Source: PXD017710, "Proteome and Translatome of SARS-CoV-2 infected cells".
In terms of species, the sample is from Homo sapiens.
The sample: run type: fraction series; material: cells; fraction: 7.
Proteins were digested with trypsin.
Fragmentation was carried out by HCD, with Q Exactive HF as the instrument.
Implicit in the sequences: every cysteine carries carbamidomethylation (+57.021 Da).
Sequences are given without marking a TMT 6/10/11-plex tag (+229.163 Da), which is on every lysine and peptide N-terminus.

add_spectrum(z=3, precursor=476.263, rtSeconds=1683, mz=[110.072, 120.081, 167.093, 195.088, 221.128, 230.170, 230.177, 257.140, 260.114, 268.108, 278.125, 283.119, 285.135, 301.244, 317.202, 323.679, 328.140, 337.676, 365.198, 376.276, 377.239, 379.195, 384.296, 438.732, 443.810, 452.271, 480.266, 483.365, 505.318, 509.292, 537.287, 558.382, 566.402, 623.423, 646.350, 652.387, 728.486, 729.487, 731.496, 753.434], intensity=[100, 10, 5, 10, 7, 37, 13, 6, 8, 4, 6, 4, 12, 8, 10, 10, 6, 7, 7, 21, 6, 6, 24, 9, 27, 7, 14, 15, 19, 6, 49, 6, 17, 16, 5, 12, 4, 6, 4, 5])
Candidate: SYGHTFEK - 99%
Mods: only the fixed ones | Bonds covered: 7 of 7 | Protein: Brefeldin A-inhibited guanine nucleotide-exchange protein 2 (ARFGEF2, Q9Y6D5) | Position in protein: 1361-1368 | Taxon: Homo sapiens | Measured neutral mass: 1425.767 Da | Order taken from the database: none
Matched peaks:
- Imm-H, 110.072
- Imm-F, 120.081
- internal GH-CO, 167.093
- internal GH, 195.088
- tag ion, 230.170
- b1, 317.202
- b4++, 337.676
- y1, 376.276
- b5-H2O++, 379.195
- a2, 452.271
- b2, 480.266
- y2, 505.318
- a3, 509.292
- b3, 537.287
- y3, 652.387
- y4, 753.434